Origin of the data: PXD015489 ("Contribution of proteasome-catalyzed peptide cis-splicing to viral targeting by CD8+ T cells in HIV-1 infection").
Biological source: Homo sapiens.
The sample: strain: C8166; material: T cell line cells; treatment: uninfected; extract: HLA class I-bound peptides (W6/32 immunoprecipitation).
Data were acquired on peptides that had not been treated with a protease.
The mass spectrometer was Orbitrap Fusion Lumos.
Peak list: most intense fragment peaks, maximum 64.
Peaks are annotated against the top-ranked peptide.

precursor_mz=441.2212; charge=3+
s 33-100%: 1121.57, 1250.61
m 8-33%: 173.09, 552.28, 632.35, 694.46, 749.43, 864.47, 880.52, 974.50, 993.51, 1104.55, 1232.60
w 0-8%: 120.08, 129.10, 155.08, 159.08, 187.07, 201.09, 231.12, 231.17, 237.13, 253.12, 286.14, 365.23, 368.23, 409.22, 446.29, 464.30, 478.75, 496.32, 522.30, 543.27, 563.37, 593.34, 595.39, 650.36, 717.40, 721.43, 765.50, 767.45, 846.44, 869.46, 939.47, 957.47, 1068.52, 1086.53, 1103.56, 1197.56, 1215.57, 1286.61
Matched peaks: 253.12: y2 | 409.22: y3 | 522.30: y4 | 593.34: y5 | 864.47: y7 | 993.51: y8 | 1121.57: y9 | 1250.61: y10 | 201.09: b2 | 1103.56: y9-H2O | 1104.55: y9-NH3 | 552.28: y9-H2O 2+ | 1232.60: y10-H2O | 173.09: a2 | 120.08: Imm-F
Putative IDs:
  AEQEDRALRSF - secure, 99%
PTMs: none
Chemical formula: C55H88N18O20
Calculated mass: 1320.6422 Da
Precursor error: -0.3 ppm
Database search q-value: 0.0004
Protein: Vigilin (HDLBP, Q00341)
Neutral mass: 1320.642 Da
Stretches of unproven order: D5-R6, S10-F11
Probable second peptide in the scan: DAVVKHVL, charge 2, m/z 440.77; its peaks: 187.07: b2 | 231.17: y2 | 286.14: b3 | 368.23: y3 | 496.32: y4 | 595.39: y5 | 650.36: b6 | 694.46: y6 | 749.43: b7 | 765.50: y7